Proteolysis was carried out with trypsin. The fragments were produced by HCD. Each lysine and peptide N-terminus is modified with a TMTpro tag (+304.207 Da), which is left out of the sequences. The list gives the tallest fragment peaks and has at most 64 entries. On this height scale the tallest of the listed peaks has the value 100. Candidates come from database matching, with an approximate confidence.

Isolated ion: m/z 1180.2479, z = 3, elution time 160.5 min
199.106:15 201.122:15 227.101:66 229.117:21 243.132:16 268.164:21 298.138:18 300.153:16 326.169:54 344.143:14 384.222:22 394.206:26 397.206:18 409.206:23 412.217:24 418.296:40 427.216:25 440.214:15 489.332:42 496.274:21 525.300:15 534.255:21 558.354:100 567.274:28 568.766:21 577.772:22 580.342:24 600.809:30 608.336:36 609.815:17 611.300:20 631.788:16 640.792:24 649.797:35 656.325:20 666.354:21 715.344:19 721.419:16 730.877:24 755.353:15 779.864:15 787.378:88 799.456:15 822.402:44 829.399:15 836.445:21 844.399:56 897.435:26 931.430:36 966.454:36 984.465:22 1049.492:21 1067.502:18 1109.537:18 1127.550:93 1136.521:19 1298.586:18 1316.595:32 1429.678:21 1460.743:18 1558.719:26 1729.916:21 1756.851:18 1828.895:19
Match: LAS(ph)PSGSTSSGLEVVAPEVTSAPVSGPGILDDSA
Est. probability: 90%
Competing matches: none in contention
Mods: phosphorylation on S3; Calculated mass: 3537.7300 Da; Backbone bonds with an ion: 13 of 33; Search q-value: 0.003; Neutral mass: 3537.722 Da; Order not fixed by the main ion series: P4-G6, T8-G11, A16-A22, P23-V24, P27-A34
Peaks accounted for: 199.106 int. PE-CO, 201.122 int. VT, 227.101 int. PE, 229.117 int. EV, 243.132 int. LE, 268.164 int. VAP, 298.138 int. APE, 300.153 int. GLE, 326.169 int. PEV, 344.143 int. LDD, 397.206 int. VAPE, 418.296 b1+, 427.216 int. PEVT, 489.332 b2+, 496.274 int. PGILD, 558.354 b3-H3PO4+, 611.300 int. PGILDD, 656.325 b3+, 787.378 y8+, 799.456 b6-H3PO4+, 822.402 b5-H2O+, 844.399 y9+, 897.435 b6+, 931.430 y10+, 966.454 b7-H2O+, 984.465 b7+, 1067.502 b8-H2O+, 1109.537 y12-H2O+, 1127.550 y12+, 1298.586 b11-H2O+, 1316.595 b11+, 1429.678 b12+, 1460.743 b13-H3PO4+, 1558.719 b13+, 1729.916 b16-H3PO4+, 1756.851 b15+